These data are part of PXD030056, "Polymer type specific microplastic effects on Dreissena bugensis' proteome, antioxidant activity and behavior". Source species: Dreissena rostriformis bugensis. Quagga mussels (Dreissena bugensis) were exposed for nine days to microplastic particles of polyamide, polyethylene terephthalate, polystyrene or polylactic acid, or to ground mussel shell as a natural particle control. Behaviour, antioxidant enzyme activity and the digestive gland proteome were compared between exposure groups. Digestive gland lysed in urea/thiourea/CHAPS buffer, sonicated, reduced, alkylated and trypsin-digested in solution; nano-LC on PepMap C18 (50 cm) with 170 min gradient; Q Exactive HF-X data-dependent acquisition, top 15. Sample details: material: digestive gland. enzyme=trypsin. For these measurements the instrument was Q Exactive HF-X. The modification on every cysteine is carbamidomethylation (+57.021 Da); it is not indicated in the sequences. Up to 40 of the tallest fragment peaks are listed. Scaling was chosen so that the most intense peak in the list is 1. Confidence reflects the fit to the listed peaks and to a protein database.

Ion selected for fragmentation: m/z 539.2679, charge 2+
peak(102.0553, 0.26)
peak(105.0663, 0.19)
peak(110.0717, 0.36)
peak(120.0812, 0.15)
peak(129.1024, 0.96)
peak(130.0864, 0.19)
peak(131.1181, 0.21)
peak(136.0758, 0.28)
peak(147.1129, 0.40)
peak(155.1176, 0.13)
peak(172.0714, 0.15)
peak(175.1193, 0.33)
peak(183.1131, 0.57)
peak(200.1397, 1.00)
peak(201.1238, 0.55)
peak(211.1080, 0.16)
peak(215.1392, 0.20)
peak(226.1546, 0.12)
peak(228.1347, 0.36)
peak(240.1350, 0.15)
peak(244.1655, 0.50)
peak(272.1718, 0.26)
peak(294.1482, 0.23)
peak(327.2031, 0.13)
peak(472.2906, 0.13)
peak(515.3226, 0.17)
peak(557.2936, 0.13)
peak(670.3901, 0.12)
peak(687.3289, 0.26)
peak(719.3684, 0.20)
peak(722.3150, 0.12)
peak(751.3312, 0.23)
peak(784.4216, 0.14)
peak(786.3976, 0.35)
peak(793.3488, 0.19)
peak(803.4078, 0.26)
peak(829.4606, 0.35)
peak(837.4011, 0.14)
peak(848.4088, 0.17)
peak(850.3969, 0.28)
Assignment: NLVNEDVM[Oxidation]K
Certainty: 0.99
Not ruled out: -
Mods: oxidation on M8
Monoisotopic mass: 1076.5172 Da
Mass error: +3.7 ppm
Bond coverage: 4 of 8
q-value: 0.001
From protein: Glucose-6-phosphate isomerase (DPMN_173383, A0A9D4E2K9)
Neutral mass: 1076.521 Da
Residues whose order the peaks leave open: N1-L2, N4-V7
Fragment annotation: {"102.0553": "imm E", "129.1024": "y1-H2O", "130.0864": "y1-NH3", "147.1129": "y1", "200.1397": "a2", "211.1080": "b2-NH3", "228.1347": "b2", "294.1482": "y2", "327.2031": "b3", "687.3289": "y6-CH4SO", "751.3312": "y6", "786.3976": "y7-CH4SO", "850.3969": "y7"}